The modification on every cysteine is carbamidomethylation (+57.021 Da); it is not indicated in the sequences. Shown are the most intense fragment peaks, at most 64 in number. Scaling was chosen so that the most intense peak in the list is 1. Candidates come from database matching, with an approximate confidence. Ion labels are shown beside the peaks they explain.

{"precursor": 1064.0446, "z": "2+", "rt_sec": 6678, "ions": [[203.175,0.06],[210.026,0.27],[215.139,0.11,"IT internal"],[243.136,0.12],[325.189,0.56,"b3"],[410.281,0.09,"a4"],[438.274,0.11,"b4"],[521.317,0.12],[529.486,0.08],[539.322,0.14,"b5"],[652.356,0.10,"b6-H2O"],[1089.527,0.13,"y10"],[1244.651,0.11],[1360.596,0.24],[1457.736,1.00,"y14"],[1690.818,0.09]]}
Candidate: PINITMPALSPTMEEGNLAK, fairly high
Modified residues: none | Calculated monoisotopic mass: 2126.0752 Da | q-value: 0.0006 | Measured neutral mass: 2126.075 Da | Residues the ladder does not order: P1-N3, P7-S10, P11-K20

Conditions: Protein cleavage by trypsin. Source instrument: Q Exactive.